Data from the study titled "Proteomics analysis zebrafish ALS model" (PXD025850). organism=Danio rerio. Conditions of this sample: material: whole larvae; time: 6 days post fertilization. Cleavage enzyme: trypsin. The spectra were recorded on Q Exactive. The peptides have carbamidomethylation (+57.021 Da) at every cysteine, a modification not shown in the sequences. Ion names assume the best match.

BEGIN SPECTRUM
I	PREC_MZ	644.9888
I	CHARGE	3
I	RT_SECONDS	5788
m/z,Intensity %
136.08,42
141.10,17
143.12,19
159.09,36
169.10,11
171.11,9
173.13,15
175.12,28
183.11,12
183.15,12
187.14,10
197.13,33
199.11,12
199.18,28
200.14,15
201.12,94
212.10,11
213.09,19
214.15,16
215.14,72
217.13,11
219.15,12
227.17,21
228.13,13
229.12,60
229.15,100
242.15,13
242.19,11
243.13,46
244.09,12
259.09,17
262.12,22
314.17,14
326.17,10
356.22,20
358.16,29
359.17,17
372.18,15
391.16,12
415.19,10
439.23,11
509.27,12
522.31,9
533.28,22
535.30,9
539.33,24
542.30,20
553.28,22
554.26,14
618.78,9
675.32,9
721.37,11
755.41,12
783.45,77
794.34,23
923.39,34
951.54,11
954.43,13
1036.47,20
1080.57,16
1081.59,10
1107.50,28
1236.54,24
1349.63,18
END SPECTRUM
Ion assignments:
- 175.12: y1 +R
- 794.34: y6
- 923.39: y7 +E
- 1036.47: y8 +I
- 1107.50: y9 +A
- 554.26: y9^2
- 1236.54: y10 +E
- 618.78: y10^2
- 1349.63: y11 +L
- 675.32: y11^2
- 229.12: b2 +VE
- 358.16: b3 +E
- 201.12: a2
- 314.17: internal LEA
- 356.22: internal EII
- 372.18: internal EEI
Best candidate: VEEIILEAIESCKEDR
Match confidence: almost certain
PTMs: only the fixed ones
Formula: C81H137N21O31S
Mass error: -3.3 ppm
Cleavages seen: 9 of 15
Protein: Heterochromatin protein 1-binding protein 3 (hp1bp3, A0A8M1NV21)
Residues: 138-153
Organism: Danio rerio
Order not fixed by the main ion series: V1-E2, S11-D15